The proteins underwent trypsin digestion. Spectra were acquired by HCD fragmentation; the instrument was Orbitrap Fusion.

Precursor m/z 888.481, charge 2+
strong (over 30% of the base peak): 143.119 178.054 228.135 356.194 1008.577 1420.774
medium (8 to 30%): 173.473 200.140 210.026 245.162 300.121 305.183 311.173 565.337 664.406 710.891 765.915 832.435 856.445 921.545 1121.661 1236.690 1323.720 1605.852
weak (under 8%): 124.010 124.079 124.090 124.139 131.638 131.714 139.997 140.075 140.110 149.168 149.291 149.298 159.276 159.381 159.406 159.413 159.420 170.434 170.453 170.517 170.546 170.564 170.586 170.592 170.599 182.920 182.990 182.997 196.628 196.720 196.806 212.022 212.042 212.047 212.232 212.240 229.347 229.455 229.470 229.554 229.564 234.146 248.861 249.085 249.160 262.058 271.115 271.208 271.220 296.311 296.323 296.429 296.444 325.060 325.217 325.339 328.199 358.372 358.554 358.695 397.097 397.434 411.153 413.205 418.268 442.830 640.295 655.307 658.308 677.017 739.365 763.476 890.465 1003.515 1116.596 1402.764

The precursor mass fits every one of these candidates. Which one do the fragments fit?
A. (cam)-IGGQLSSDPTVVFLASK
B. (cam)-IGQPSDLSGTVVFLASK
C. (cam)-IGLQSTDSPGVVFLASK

Option B, (cam)-IGQPSDLSGTVVFLASK. Match counts for b and y ions: 8 for A, 17 for B and 8 for C.

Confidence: very likely, 90%
Peaks accounted for:
- 143.12: a1
- 200.14: a2
- 228.14: b2
- 234.15: y2
- 300.12: internal-PSD
- 305.18: y3
- 328.20: a3
- 356.19: b3
- 413.21: internal-PSDL
- 418.27: y4
- 565.34: y5
- 655.31: b6
- 664.41: y6
- 710.89: y14(2+)
- 763.48: y7
- 765.92: y15-18(2+)
- 921.55: y9
- 1008.58: y10
- 1121.66: y11
- 1236.69: y12
- 1323.72: y13
- 1402.76: y14-18
- 1420.77: y14
- 1605.85: y16